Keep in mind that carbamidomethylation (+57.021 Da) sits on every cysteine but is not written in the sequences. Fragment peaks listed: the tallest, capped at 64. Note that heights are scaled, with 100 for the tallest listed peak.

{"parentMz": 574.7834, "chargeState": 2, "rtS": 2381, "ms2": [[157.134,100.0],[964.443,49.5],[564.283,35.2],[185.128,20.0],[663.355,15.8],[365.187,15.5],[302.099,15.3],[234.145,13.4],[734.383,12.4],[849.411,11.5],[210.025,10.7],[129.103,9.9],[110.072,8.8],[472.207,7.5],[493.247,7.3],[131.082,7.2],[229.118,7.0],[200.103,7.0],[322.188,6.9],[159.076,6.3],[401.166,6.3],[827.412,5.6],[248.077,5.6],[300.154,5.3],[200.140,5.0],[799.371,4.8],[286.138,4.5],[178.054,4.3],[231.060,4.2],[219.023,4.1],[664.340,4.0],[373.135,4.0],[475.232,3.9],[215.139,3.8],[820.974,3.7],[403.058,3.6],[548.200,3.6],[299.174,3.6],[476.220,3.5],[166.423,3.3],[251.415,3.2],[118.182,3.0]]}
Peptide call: AIDDAVAQMSK (confidence 99%)
Modified residues: none; Chemical formula: C47H81N13O18S; Calculated monoisotopic mass: 1147.5543 Da; Matched intensity: 76%; Bond coverage: 8 of 10; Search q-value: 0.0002; Measured neutral mass: 1147.552 Da; Residues the ladder does not order: A1-I2, S10-K11
Labelled peaks: {"234.145": "y(2)", "365.187": "y(3)", "493.247": "y(4)", "564.283": "y(5)", "663.355": "y(6)", "734.383": "y(7)", "849.411": "y(8)", "964.443": "y(9)", "185.128": "b(2)", "300.154": "b(3)", "129.103": "y(1)-H2O", "475.232": "y(4)-H2O", "476.220": "y(4)-NH3", "157.134": "a(2)", "200.103": "AQ internal", "229.118": "ID internal", "231.060": "DD internal", "286.138": "DAV internal", "299.174": "VAQ internal", "302.099": "DDA internal", "401.166": "DDAV internal"}

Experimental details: For digestion, trypsin was used. These are HCD spectra acquired on Q Exactive.